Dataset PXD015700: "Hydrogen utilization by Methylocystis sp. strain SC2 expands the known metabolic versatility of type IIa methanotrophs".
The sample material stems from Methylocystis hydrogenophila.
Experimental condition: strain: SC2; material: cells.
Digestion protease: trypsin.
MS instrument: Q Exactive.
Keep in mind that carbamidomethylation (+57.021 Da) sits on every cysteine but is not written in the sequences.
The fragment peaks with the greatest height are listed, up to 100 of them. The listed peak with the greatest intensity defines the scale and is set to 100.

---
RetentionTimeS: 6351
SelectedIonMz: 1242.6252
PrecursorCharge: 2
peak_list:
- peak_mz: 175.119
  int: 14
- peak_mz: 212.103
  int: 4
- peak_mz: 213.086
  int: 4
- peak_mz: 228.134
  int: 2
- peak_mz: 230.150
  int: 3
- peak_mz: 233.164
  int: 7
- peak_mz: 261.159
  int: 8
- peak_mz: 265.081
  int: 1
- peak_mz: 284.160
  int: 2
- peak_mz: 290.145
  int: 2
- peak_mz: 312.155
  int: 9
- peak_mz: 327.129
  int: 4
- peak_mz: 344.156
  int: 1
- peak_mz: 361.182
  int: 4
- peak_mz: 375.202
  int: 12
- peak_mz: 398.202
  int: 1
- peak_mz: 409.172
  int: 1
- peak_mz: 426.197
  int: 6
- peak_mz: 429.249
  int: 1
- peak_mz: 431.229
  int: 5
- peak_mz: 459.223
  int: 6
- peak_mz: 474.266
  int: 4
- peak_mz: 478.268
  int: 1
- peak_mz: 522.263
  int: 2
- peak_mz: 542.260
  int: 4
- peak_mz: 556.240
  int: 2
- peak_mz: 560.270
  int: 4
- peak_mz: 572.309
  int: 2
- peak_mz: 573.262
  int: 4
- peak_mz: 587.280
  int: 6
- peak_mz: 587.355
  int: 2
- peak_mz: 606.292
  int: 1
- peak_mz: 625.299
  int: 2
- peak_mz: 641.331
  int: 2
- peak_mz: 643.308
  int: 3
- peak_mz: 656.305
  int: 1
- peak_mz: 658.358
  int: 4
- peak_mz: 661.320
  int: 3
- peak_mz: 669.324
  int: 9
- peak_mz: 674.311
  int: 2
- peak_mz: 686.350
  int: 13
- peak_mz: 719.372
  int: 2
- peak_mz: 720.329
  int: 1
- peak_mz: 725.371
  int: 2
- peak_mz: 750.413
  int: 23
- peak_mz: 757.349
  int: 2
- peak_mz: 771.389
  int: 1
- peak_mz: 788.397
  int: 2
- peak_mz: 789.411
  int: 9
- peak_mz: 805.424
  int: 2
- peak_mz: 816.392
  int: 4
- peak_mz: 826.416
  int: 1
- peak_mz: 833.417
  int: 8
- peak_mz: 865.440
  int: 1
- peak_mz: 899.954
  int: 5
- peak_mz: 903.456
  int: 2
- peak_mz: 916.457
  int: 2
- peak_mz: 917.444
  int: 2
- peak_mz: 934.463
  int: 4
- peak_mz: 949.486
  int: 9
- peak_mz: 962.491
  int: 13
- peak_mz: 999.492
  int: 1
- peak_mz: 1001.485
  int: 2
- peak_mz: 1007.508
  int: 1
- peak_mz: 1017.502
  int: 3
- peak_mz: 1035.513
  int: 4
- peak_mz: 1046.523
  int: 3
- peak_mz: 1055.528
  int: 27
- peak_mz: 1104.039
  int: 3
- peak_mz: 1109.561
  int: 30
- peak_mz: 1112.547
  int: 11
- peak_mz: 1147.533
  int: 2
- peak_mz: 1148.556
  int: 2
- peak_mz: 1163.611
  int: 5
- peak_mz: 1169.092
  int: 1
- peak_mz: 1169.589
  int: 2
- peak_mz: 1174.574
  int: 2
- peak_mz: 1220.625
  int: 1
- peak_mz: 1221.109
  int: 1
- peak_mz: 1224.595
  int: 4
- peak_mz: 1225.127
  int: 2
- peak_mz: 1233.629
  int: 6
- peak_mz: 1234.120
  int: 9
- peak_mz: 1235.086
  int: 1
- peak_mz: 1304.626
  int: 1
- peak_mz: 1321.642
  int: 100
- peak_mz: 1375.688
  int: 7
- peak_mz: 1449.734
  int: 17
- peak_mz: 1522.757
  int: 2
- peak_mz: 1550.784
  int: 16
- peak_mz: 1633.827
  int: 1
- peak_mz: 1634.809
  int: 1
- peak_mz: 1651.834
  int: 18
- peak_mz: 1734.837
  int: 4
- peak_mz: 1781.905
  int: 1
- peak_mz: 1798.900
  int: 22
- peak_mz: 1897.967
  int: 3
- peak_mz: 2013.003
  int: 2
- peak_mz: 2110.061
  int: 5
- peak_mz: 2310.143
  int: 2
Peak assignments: 175.119 y1 +R | 290.145 y2 +D | 361.182 y3 +A | 474.266 y4 +L | 587.355 y5 +L | 750.413 y6 +Y | 865.440 y7 +D | 962.491 y8 +P | 1109.561 y9 +F | 1224.595 y10 +D | 1321.642 y11 +P | 661.320 y11++ | 1449.734 y12 +K | 725.371 y12++ | 1550.784 y13 +T | 1651.834 y14 +T | 826.416 y14++ | 1798.900 y15 +F | 899.954 y15++ | 1897.967 y16 +V | 949.486 y16++ | 2013.003 y17 +D | 2110.061 y18 +P | 1055.528 y18++ | 1112.547 y19++ +N | 1169.092 y20++ +L | 261.159 b2 +FL | 375.202 b3 +N | 587.280 b5 +PD | 686.350 b6 +V | 833.417 b7 +F | 934.463 b8 +T | 1035.513 b9 +T | 1163.611 b10 +K | 1375.688 b12 +PD | 1522.757 b13 +F | 1734.837 b15 +PD | 2310.143 b20 | 344.156 y3-NH3 | 1304.626 y11-NH3 | 1633.827 y14-H2O | 1634.809 y14-NH3 | 1046.523 y18-H2O++ | 1104.039 y19-NH3++ | 669.324 b6-NH3 | 816.392 b7-NH3 | 916.457 b8-H2O | 917.444 b8-NH3 | 1017.502 b9-H2O | 233.164 a2 | 658.358 a6 | 805.424 a7 | 1233.629 precursor-H2O++ | 1234.120 precursor-NH3++ | 212.103 int(NP) | 213.086 int(PD) | 228.134 int(LN) | 230.150 int(TK) | 312.155 int(PDV) | 327.129 int(NPD) | 426.197 int(NPDV) | 459.223 int(PDVF) | 478.268 int(FTTK) | 560.270 int(PDVFT) | 1169.589 y20++ isotope
Call: FLNPDVFTTKPDFPDYLLADR, probability 99%
Elemental formula: C117H170N26O34
Share of listed intensity explained: 88%
Observed mass: 2483.236 Da